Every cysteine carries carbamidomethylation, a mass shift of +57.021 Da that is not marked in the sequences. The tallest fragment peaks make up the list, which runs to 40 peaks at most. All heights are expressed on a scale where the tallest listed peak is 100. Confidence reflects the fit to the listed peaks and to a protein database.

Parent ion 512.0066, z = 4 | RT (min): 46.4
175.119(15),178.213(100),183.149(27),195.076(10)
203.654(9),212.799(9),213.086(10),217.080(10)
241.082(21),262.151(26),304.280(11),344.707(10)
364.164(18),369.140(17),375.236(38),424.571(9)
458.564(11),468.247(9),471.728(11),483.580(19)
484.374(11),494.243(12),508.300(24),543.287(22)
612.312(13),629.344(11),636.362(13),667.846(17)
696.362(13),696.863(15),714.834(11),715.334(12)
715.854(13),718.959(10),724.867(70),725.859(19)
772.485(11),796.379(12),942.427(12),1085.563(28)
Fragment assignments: 175.119 y1 | 241.082 b2-NH3 | 262.151 y2 | 344.707 y5++ | 364.164 int(PEH) | 369.140 b3-H2O | 375.236 y3 | 471.728 b8-H2O++ | 483.580 y12+++ | 543.287 y9++ | 714.834 b13++ | 715.334 b13++ M+1 | 715.854 y12-H2O++ | 724.867 y12++ | 942.427 b8-H2O | 1085.563 y9
Match: QEEPLPEHPQDGAK[GG]LSR (90%)
Elemental formula: C86H137N27O31; Monoisotopic mass: 2043.9974 Da; Precursor error: -0.0 ppm; Intensity explained: 46%; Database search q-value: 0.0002; Protein: Multidrug and toxin extrusion protein 1 (SLC47A1, Q96FL8); Organism: Homo sapiens; Measured neutral mass: 2043.997 Da; Order taken from the database: Q1-L5, P6-H8, P9-G12

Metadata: Biological source: Homo sapiens. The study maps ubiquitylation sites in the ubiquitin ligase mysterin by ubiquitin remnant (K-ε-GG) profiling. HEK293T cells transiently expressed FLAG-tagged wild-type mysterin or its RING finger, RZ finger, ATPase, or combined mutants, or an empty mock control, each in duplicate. Recorded for this sample: strain: HEK293T; material: cells; genotype: mysterin ATPase mutant (K2426A/K2775A) overexpression; extract: K-ε-GG ubiquitin remnant peptide enrichment. The digestion used trypsin. Fragmentation: HCD; instrument: Orbitrap Fusion Lumos.